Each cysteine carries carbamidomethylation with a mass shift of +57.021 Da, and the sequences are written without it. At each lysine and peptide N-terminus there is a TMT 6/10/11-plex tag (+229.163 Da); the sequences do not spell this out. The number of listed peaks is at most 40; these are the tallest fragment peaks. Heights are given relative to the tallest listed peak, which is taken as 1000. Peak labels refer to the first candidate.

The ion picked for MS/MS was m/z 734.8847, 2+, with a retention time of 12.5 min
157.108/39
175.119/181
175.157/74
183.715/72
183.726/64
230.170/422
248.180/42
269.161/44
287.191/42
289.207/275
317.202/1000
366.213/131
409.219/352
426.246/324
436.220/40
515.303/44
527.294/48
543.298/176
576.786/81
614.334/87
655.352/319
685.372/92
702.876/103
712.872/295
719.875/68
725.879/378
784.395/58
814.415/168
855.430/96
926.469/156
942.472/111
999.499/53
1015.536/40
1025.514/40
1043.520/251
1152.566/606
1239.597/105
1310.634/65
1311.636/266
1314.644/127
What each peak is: 175.119 y1, 426.246 y4, 527.294 y5, 655.352 y7, 784.395 y8, 855.430 y9, 926.469 y10, 1152.566 y12, 576.786 y12 2+, 317.202 b1, 543.298 b3, 614.334 b4, 685.372 b5, 814.415 b6, 942.472 b8, 1043.520 b9, 157.108 y1-H2O, 409.219 y4-NH3, 1025.514 b9-H2O, 289.207 a1, 515.303 a3, 725.879 precursor-H2O 2+, 230.170 cleaved tag
Call: SPEAAEGATPPGR, probability 99%
PTMs: only the fixed ones; Molecular formula: C59[13C]4H102N17[15N]O22; Monoisotopic mass: 1467.7521 Da; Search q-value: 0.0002; From protein: Uncharacterized protein (DQK91_14595, A0A6P1ZHZ6); Location: 42-54; Organism: Oceanidesulfovibrio marinus

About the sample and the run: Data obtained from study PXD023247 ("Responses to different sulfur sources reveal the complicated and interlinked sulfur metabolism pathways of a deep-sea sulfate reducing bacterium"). The biological material was derived from Oceanidesulfovibrio marinus. The sample: run type: fraction series; strain: CS1; material: cells. Protein digestion was performed with trypsin. The peptide ions were fragmented by HCD; the mass spectrometer was Q Exactive Plus.